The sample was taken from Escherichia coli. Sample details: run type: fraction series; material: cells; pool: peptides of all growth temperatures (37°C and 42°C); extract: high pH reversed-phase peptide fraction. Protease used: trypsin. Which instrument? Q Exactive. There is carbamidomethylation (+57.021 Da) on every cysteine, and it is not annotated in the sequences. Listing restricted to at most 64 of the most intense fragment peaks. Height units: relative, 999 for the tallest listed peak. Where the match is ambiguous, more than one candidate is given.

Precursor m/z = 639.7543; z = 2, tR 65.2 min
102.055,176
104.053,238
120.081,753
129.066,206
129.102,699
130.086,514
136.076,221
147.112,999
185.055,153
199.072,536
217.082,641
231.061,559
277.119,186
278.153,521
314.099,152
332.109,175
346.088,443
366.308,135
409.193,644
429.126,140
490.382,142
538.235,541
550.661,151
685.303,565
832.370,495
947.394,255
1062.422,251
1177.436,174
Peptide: TN(deam)DDFFEMMK
P(correct): 99%
Not ruled out: none in contention
Calculated monoisotopic mass: 1277.4944 Da; Error: -0.3 ppm; Bond coverage: 8 of 9; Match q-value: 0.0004; Protein: Transcription termination factor Rho (rho, P0AG32); Position in protein: 408-417; Organism: Escherichia coli; Neutral mass: 1277.494 Da; Residues the ladder does not order: T1-N2
Explained peaks: E immonium at 102.055 | M immonium at 104.053 | F immonium at 120.081 | y1-H2O at 129.102 | y1-NH3 at 130.086 | y1 at 147.112 | b2-H2O at 199.072 | b2 at 217.082 | internal N(deam)D at 231.061 | internal FE at 277.119 | y2 at 278.153 | b3-H2O at 314.099 | b3 at 332.109 | internal N(deam)DD at 346.088 | y3 at 409.193 | b4-H2O at 429.126 | y4 at 538.235 | y5 at 685.303 | y6 at 832.370 | y7 at 947.394 | y8 at 1062.422